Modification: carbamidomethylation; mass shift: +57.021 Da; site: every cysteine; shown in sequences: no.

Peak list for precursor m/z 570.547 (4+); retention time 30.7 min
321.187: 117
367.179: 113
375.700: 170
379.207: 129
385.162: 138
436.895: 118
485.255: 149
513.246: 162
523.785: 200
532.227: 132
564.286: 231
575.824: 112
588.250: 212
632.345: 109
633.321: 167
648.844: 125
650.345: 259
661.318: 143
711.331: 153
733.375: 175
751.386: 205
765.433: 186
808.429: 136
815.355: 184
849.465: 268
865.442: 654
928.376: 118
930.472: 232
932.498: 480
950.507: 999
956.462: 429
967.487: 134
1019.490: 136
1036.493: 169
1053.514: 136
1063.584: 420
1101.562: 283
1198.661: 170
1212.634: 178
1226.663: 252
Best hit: KLHEQNVTLYSTGGTQDFIK
Assignment confidence: firm
Monoisotopic mass: 2278.1594 Da
Share of listed intensity explained: 60%
Backbone bonds with an ion: 10 of 19
Protein match: Bifunctional purine biosynthesis protein PurH (purH, A0A1M5GMY3)
Location: 35-54
Precursor neutral mass: 2278.159 Da
Order taken from the database: K1-L2, H3-N6, S11-T12, Q16-K20
Annotation: b8 = 950.507 | y8 = 865.442 | b8-H2O = 932.498 | b9 = 1063.584 | b7 = 849.465 | y5 = 650.345 | b10 = 1226.663 | y6 = 751.386 | b9-NH3++ = 523.785 | b6-NH3 = 733.375 | a10 = 1198.661 | b6++ = 375.700 | y10-NH3 = 1036.493 | y5-NH3 = 633.321 | y10 = 1053.514 | y18++ = 1019.490 | y7 = 808.429 | b11-NH3++ = 648.844 | b6-NH3++ = 367.179 | y5-H2O = 632.345

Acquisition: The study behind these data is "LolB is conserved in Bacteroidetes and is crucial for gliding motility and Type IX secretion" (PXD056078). Biological source: Flavobacterium johnsoniae. Digestion protease: trypsin. Mass spectrometer used: timsTOF Pro.